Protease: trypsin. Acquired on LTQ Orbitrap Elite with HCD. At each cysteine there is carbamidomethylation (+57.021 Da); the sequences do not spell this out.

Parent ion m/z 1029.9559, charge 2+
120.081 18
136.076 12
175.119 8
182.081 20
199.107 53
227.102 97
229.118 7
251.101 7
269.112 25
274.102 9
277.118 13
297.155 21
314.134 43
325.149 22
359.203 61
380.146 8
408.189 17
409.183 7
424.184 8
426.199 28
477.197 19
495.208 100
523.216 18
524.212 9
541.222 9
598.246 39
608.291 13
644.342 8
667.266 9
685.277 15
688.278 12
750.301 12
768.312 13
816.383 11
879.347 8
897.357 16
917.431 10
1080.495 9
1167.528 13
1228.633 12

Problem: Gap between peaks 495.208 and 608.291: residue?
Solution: Spacing 113.083 -> leucine or isoleucine (L/I), residue mass 113.084.

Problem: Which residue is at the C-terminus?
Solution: Tyrosine (Y)

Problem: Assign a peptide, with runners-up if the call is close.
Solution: (-17.03)-QNVTDGSTEFEFIIPESY
Confidence: probable
Competing matches: -

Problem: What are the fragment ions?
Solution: 120.081 imm(F) | 136.076 imm(Y) | 182.081 y1 | 199.107 int PE-CO | 227.102 int PE | 251.101 y2-H2O | 269.112 y2 | 274.102 int TDG | 277.118 int EF | 297.155 a3 | 314.134 int PES | 325.149 b3 | 380.146 y3-H2O | 408.189 b4-H2O | 424.184 int FEF | 426.199 b4 | 477.197 y4-H2O | 495.208 y4 | 523.216 b5-H2O | 541.222 b5 | 598.246 b6 | 608.291 y5 | 667.266 b7-H2O | 685.277 b7 | 768.312 b8-H2O | 897.357 b9-H2O

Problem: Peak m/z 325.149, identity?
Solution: The ion b3 accounts for m/z 325.149: the first 3 residues (QNV), charge 1+.

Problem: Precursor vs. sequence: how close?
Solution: theoretical_mz=1029.9626; error=-6.5 ppm.

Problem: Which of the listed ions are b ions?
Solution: b3, b4, b5, b6 and b7.